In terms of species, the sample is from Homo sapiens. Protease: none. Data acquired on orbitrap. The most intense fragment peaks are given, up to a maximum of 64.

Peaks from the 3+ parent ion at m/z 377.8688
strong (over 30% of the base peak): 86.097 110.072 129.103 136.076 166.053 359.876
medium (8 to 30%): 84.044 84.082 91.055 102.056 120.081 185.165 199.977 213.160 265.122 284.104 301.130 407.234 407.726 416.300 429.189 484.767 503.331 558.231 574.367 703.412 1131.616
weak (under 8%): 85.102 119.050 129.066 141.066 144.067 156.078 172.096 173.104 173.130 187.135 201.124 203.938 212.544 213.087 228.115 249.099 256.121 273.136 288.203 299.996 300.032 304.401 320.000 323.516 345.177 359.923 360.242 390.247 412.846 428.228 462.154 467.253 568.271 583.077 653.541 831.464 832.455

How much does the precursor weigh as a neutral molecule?
The calculation (m/z − 1.00728) × 3 returns 1130.585 Da.

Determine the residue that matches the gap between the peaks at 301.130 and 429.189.
That is a gap of 128.059, so it matches glutamine (Q) (residue mass 128.059).

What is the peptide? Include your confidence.
#1 YHQEASKRI - near certain

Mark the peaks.
136.076 is imm Y; 110.072 is imm H; 86.097 is imm L/I; 301.130 is b2; 503.331 is y4; 84.082 is imm K-NH3; 84.044 is imm E-H2O; 484.767 is y8^2; 102.056 is imm E; 703.412 is y6; 407.726 is y7-NH3^2; 429.189 is b3; 574.367 is y5; 416.300 is y3; 407.234 is y7-H2O^2; 558.231 is b4; 831.464 is y7; 273.136 is a2; 323.516 is y8^3; 288.203 is y2